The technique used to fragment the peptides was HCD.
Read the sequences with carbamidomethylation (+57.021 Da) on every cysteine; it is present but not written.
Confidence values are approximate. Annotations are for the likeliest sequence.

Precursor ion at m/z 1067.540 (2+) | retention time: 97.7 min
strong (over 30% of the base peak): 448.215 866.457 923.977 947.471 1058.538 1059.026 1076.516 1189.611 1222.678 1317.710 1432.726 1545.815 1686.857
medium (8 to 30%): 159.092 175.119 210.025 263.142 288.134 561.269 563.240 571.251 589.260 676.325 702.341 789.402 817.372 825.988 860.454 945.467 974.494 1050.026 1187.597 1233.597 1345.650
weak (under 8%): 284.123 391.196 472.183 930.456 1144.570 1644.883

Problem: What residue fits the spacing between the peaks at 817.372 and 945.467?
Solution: With a residue mass of 128.095, lysine (K) matches the gap of 128.095.

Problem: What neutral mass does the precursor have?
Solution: Neutral mass = 2 × (m/z − 1.00728) = 2133.065 Da.

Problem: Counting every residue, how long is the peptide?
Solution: Peptide length = 19 residues.

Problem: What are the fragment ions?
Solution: 175.119 -> y1 +R, 391.196 -> y3 +SE, 448.215 -> y4 +G, 563.240 -> y5 +D, 676.325 -> y6 +L, 789.402 -> y7 +L, 860.454 -> y8 +A, 947.471 -> y9 +S, 1076.516 -> y10 +E, 1189.611 -> y11 +I, 1317.710 -> y12 +K, 1432.726 -> y13 +D, 1545.815 -> y14 +L, 1644.883 -> y15 +V, 866.457 -> y16^2 +S, 923.977 -> y17^2 +D, 974.494 -> y18^2 +T, 288.134 -> b2 +WT, 589.260 -> b5 +DSV, 702.341 -> b6 +L, 817.372 -> b7 +D, 945.467 -> b8 +K, 1058.538 -> b9 +I, 1187.597 -> b10 +E, 1345.650 -> b12 +SA, 1686.857 -> b15 +LLD, 930.456 -> y9-17, 472.183 -> b4-18, 571.251 -> b5-18, 561.269 -> a5, 1059.026 -> precursor-17^2, 159.092 -> W immonium

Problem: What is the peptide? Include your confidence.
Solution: WTDSVLDKIESALLDGSER, probability 99%